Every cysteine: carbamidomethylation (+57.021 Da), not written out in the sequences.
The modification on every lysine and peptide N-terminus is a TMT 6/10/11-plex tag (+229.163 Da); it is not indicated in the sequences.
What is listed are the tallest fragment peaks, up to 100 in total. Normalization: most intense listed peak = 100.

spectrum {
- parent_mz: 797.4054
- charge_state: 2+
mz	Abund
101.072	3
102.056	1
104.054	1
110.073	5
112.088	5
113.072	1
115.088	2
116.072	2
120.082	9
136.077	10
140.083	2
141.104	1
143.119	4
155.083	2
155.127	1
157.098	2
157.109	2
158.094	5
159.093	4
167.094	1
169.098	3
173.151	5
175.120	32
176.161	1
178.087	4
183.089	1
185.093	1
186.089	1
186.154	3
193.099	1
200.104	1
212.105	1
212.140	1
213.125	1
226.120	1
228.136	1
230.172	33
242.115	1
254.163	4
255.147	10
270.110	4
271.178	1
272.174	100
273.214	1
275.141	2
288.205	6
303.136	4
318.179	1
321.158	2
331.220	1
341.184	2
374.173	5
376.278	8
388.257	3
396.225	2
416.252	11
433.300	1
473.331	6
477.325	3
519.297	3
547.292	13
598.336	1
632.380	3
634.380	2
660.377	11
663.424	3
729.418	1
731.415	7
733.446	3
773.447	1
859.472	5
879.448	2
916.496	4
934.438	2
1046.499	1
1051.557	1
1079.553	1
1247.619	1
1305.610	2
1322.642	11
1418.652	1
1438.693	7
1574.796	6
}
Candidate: WMIAQGYQDPR [high]
PTMs: only the fixed ones | Error: -0.6 ppm | Explained intensity: 67% | Bonds covered: 9 of 10 | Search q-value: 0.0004 | Protein match: Aconitate hydratase B (acnB, Q0K3Q9) | Location: 632-642 | Stretches of unproven order: Q8-D9
Peak assignments: imm Q 101.07, imm M 104.05, imm R-NH3 112.09, imm Y 136.08, y1-H2O 157.11, y1-NH3 158.09, imm W 159.09, y1 175.12, int QG 186.09, int AQ 200.10, cleaved tag 230.17, y2-H2O 254.16, y2-NH3 255.15, y2 272.17, a1 388.26, b1 416.25, a2 519.30, b2 547.29, a3 632.38, b3 660.38, b4 731.42, b5 859.47, b6 916.50, y8 934.44, b7 1079.55, b9-NH3 1305.61, b9 1322.64

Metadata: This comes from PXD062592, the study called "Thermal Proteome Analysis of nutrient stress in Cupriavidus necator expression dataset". The sample was obtained from Cupriavidus necator H16. The sample: strain: H16; material: cells. The digesting enzyme was trypsin. Instrument of acquisition: Q Exactive. Charge deconvolution was applied to those fragments whose charge was readable.